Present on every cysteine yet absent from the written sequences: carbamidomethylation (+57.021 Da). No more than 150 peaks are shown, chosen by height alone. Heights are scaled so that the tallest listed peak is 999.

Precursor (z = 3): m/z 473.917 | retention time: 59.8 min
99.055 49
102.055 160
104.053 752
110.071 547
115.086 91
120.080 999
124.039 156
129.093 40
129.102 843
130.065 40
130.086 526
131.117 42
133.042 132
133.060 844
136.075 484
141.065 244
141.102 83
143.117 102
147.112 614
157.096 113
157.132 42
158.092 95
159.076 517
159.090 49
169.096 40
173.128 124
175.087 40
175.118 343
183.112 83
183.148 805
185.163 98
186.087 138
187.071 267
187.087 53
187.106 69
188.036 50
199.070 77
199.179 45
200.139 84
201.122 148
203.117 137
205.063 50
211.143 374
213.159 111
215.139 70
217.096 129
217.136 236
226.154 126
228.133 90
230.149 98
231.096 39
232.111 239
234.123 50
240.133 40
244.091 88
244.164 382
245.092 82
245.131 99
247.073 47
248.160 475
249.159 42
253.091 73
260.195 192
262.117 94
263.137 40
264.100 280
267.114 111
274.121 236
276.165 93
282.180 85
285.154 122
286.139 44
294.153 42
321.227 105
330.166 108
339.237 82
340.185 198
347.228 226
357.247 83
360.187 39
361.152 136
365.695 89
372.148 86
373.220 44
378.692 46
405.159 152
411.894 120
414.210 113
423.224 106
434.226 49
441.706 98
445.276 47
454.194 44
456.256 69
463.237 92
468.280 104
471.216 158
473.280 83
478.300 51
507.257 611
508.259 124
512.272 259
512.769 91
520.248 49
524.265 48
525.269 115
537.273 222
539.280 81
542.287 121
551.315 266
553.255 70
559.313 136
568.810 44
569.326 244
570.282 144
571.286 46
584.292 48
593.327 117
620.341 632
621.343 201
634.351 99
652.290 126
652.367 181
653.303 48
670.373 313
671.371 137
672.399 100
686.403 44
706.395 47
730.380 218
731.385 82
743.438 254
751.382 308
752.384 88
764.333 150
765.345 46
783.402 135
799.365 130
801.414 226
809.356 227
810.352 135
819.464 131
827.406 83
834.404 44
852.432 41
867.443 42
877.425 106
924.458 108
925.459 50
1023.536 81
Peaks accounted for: [(110.071, "Imm-H"), (120.080, "Imm-F"), (129.102, "y1-H2O"), (130.086, "y1-NH3"), (147.112, "y1"), (159.076, "a2"), (187.071, "b2"), (260.195, "y2"), (282.180, "internal API"), (294.153, "internal VGH"), (365.695, "y6++"), (411.894, "y11+++"), (414.210, "b8++"), (434.226, "y7++"), (478.300, "y4"), (512.272, "y9++"), (512.769, "y9++ M+1"), (568.810, "y10++"), (593.327, "y5"), (730.380, "y6"), (731.385, "y6 M+1"), (827.406, "b8"), (867.443, "y7"), (924.458, "y8"), (925.459, "y8 M+1"), (1023.536, "y9")]
Sequences that fit:
* DAPIVGHHDAFLK [99%]
PTMs: none | Theoretical neutral mass: 1418.7306 Da | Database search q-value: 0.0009 | Specificity: one end was not made by the enzyme | Order not shown by the fragments: D1-A2, A10-F11

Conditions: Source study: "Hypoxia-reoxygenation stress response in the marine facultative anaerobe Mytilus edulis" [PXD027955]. This sample is of Mytilus edulis origin. Recorded for this sample: material: digestive gland mitochondria; extract: phosphoprotein enrichment; treatment: hypoxia-reoxygenation (10 min anoxia, 15 min reoxygenation). Proteins were digested with trypsin. Recorded on Q Exactive.